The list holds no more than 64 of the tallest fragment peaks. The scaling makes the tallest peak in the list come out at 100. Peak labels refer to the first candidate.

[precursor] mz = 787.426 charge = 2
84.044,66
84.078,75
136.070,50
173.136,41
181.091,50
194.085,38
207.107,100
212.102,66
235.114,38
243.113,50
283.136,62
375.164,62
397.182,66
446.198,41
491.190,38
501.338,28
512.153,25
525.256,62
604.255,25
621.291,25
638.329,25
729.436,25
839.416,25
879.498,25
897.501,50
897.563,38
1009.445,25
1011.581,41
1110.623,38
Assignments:
- 501.34: y4
- 729.44: y6
- 897.50: y8
- 1110.62: y10
- 446.20: b4-18
- 84.04: imm Q-17
First choice: AYQTVNPANNQLIK [90%]
Mods: none; Share of listed intensity explained: 19%; Bonds covered: 4 of 13; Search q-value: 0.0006; Precursor neutral mass: 1572.837 Da; Order not fixed by the main ion series: A1-T4, V5-N6, P7-A8, Q11-K14

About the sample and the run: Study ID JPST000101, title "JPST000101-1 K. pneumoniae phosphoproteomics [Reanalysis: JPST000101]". This one is from Klebsiella pneumoniae. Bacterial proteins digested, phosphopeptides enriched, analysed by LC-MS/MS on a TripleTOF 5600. The proteins had been digested by trypsin. MS used: TripleTOF 5600.